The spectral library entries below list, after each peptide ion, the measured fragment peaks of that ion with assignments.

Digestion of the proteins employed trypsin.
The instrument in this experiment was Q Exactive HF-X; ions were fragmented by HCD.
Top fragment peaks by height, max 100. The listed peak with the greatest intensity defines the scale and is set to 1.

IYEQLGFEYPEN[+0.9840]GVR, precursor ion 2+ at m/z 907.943
• 100.831: 0.055
• 101.073: 0.062 imm(Q)
• 120.082: 0.070 imm(F)
• 129.104: 0.058
• 129.834: 0.041
• 136.077: 0.226 imm(Y)
• 147.115: 0.041
• 171.115: 0.041
• 171.151: 0.055
• 175.121: 0.159 y(1)
• 199.147: 0.054
• 201.126: 0.084
• 213.163: 0.043
• 214.159: 0.060
• 229.122: 0.048
• 232.144: 0.063
• 240.101: 0.104
• 242.153: 0.074
• 249.163: 0.371 a(2)
• 258.112: 0.157
• 265.123: 0.043
• 277.158: 0.360 b(2)
• 286.144: 0.311
• 293.117: 0.142
• 300.920: 0.047
• 328.191: 0.057
• 331.213: 0.441 y(3)
• 353.185: 0.069 internal EQL-H2O
• 361.188: 0.043
• 367.084: 0.055
• 371.195: 0.035 internal EQL
• 371.239: 0.154
• 385.213: 0.193
• 399.229: 0.244
• 406.202: 0.155 b(3)
• 410.212: 0.043
• 421.178: 0.224 internal YEQ
• 423.230: 0.088
• 427.261: 0.038
• 429.220: 0.048
• 446.242: 0.111 y(4)
• 453.279: 0.065
• 466.274: 0.053
• 470.304: 0.135
• 484.282: 0.120
• 490.230: 0.075
• 498.298: 0.274
• 506.268: 0.043 a(4)
• 534.262: 0.264 b(4)
• 552.350: 0.054
• 557.284: 0.039
• 558.269: 0.039
• 567.150: 0.049
• 568.131: 0.717
• 569.375: 0.077
• 570.130: 0.154
• 575.292: 0.041
• 583.360: 0.069
• 584.387: 0.065
• 591.291: 0.037
• 597.369: 0.202
• 602.328: 0.055
• 605.256: 0.045
• 619.361: 0.064
• 647.352: 0.090 b(5)
• 655.322: 0.037
• 672.340: 0.561 y(6)
• 682.383: 0.036
• 696.344: 0.047 y(12)-H2O^2+
• 696.441: 0.054
• 698.414: 0.054
• 705.368: 0.044
• 719.305: 0.094
• 808.408: 0.043
• 808.923: 0.042
• 835.405: 0.369 y(7)
• 847.363: 0.170
• 889.457: 0.041
• 890.476: 0.049
• 898.958: 0.043
• 918.404: 0.262
• 946.447: 0.037 y(8)-H2O
• 964.447: 0.331 y(8)
• 1019.449: 0.278
• 1020.472: 0.037
• 1094.637: 0.048
• 1095.639: 0.112
• 1103.482: 0.035
• 1111.519: 0.215 y(9)
• 1120.499: 0.592
• 1168.541: 1.000 y(10)
• 1219.569: 0.525
• 1246.698: 0.076
• 1247.682: 0.062
• 1281.627: 0.316 y(11)
• 1318.637: 0.455
• 1392.670: 0.051 y(12)-NH3
• 1409.689: 0.099 y(12)
• 1417.710: 0.173
• 1538.731: 0.092 y(13)
Assignment confidence: very strong

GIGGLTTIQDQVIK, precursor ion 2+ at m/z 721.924
• 101.073: 0.242 imm(Q)
• 104.055: 0.126
• 110.073: 0.178
• 120.082: 0.137
• 129.068: 0.096
• 129.104: 0.281 y(1)-H2O
• 130.088: 0.186 y(1)-NH3
• 136.078: 0.283
• 141.104: 0.111
• 143.120: 0.951 a(2)
• 147.115: 0.443 y(1)
• 155.084: 0.134
• 157.099: 0.110
• 159.079: 0.088
• 169.099: 0.181
• 171.115: 0.315 b(2)
• 172.110: 0.079
• 173.094: 0.127
• 183.115: 0.117
• 184.111: 0.101
• 185.095: 0.117
• 187.147: 0.103
• 191.085: 0.080
• 200.106: 0.168
• 200.142: 0.198 a(3)
• 201.090: 0.303
• 205.103: 0.086
• 209.106: 0.088
• 211.184: 0.118
• 212.107: 0.123
• 215.141: 0.105
• 216.101: 0.150
• 226.159: 0.088
• 228.137: 0.350 b(3)
• 230.117: 0.263
• 239.179: 0.167
• 244.095: 0.103
• 244.169: 0.513
• 257.164: 0.164 a(4)
• 260.200: 0.217 y(2)
• 267.149: 0.214 b(4)-H2O
• 285.160: 0.670 b(4)
• 296.201: 0.141
• 311.177: 0.129
• 313.191: 0.153
• 314.173: 0.146
• 315.213: 0.164
• 329.184: 0.128 internal GGLT
• 339.207: 0.120
• 352.238: 0.080
• 359.274: 0.080 y(3)
• 368.197: 0.086
• 370.250: 0.689 a(5)
• 372.158: 0.084 internal QDQ
• 387.170: 0.290
• 398.247: 0.138 b(5)
• 412.229: 0.098
• 430.237: 0.177
• 471.302: 0.097
• 481.285: 0.100 b(6)-H2O
• 482.275: 0.096
• 482.770: 0.081
• 487.333: 0.160 y(4)
• 510.273: 0.091
• 541.270: 0.093
• 558.295: 0.196
• 559.281: 0.106
• 564.314: 0.102
• 582.330: 0.079 b(7)-H2O
• 602.359: 0.226 y(5)
• 608.394: 0.088
• 627.864: 0.087 y(12)-H2O^2+
• 668.454: 0.651
• 671.380: 0.276
• 693.487: 0.456
• 704.353: 0.234
• 712.403: 0.150 y(6)-H2O
• 712.909: 0.207
• 730.418: 0.495 y(6)
• 742.421: 0.374
• 751.390: 0.121
• 773.469: 0.094
• 843.505: 0.446 y(7)
• 853.448: 0.115
• 870.465: 0.122
• 886.545: 0.133
• 901.477: 0.094
• 914.535: 0.213
• 944.554: 0.611 y(8)
• 957.512: 0.204
• 963.530: 0.191
• 964.534: 0.231
• 1028.562: 0.195
• 1045.604: 1.000 y(9)
• 1054.627: 0.191
• 1126.565: 0.090
• 1129.615: 0.192
• 1158.688: 0.104 y(10)
• 1272.731: 0.347 y(12)
• 1292.643: 0.083
Assignment confidence: very strong